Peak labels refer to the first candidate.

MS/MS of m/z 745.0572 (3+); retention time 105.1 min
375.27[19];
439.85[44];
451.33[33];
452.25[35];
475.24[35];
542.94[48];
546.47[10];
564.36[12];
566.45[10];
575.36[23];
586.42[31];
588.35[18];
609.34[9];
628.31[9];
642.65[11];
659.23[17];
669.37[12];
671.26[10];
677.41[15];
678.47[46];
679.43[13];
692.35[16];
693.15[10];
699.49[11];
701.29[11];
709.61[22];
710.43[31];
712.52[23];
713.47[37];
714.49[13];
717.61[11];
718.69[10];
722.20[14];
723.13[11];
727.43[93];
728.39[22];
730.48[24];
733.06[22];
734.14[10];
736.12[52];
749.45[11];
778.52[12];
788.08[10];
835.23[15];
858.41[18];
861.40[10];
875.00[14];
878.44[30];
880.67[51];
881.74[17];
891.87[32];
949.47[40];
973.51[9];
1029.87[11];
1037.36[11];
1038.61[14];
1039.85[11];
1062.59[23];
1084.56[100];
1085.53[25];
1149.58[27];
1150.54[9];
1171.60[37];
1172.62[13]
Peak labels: 451.33 -> y3, 452.25 -> b1, 542.94 -> y9^2, 566.45 -> b8-18^2, 575.36 -> b8^2, 586.42 -> y10^2, 588.35 -> y4, 659.23 -> y5, 678.47 -> y12^2 or b3, 730.48 -> y6, 749.45 -> b4, 778.52 -> y14^2, 788.08 -> b12^2, 858.41 -> y7, 878.44 -> b5, 891.87 -> b14^2 or y16^2, 949.47 -> b6, 973.51 -> b15^2, 1062.59 -> b7, 1084.56 -> y9, 1085.53 -> y9 isotope, 1149.58 -> b8, 1150.54 -> b8 isotope, 1171.60 -> y10, 1172.62 -> y10 isotope
Top hit: [+304.2071]-FPEAEALSPEQAAHYLR
Confidence: 0.99
Mods: a TMTpro tag on the N-terminus
Chemical formula: C95[13C]7H154N24[15N]2O30
Theoretical neutral mass: 2232.1500 Da
Precursor mass error: -0.1 ppm
Explained intensity: 47%
Backbone bonds with an ion: 13 of 16
Protein match: DNA excision repair protein ERCC-6-like (ERCC6L, Q2NKX8)
Organism: Homo sapiens
Order not fixed by the main ion series: P2-E3, P9-E10, L16-R17

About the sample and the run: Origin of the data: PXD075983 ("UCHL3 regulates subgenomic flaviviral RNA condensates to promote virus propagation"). Organism(s): Homo sapiens. Digestion was done with trypsin. The spectra come from Q Exactive HF, and fragmentation was by CID. MS2 resolution: low (0.5 m/z tolerance).